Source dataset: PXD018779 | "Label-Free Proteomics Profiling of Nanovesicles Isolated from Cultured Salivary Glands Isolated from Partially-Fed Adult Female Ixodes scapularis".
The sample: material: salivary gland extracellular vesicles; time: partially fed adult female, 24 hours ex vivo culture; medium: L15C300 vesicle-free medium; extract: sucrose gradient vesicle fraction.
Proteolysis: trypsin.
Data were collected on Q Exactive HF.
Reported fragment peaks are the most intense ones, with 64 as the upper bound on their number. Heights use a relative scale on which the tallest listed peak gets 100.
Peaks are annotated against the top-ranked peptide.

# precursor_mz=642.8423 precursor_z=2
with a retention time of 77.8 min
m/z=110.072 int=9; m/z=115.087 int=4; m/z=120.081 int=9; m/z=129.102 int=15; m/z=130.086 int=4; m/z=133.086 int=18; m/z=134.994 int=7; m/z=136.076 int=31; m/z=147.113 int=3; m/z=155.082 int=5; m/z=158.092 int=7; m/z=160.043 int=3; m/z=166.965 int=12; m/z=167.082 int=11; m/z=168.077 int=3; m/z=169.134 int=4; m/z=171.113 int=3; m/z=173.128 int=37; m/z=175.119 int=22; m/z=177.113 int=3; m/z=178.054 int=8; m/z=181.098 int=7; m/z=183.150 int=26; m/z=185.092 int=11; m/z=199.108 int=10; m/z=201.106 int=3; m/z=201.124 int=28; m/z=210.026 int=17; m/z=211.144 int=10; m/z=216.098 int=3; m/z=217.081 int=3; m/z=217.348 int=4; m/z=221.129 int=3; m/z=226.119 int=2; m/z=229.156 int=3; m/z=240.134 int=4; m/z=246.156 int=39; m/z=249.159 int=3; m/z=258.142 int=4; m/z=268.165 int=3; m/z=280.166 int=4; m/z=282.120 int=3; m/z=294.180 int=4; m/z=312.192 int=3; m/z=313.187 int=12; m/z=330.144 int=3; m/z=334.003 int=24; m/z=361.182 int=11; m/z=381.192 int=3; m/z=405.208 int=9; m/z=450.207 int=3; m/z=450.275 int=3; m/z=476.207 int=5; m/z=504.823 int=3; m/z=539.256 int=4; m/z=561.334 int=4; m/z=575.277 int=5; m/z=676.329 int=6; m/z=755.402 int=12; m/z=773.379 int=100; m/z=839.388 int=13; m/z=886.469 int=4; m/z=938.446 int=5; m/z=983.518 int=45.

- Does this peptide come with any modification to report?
  None.

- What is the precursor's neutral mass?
  Neutral mass: 1283.670 Da; formula: (m/z − 1.00728) × 2.

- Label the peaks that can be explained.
  175.119 is y1 | 246.156 is y2 | 361.182 is y3 | 476.207 is y4 | 575.277 is y5 | 676.329 is y6 | 773.379 is y7 | 886.469 is y8 | 983.518 is y9 | 201.124 is b2 | 158.092 is y1-NH3 | 173.128 is a2 | 171.113 is internal TP-CO | 181.098 is internal TP-H2O | 183.150 is internal PL-CO | 199.108 is internal TP | 211.144 is internal PL | 294.180 is internal LTP-H2O | 312.192 is internal LTP

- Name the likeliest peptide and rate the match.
  #1 SLTPLPTVDDAR, probability 0.99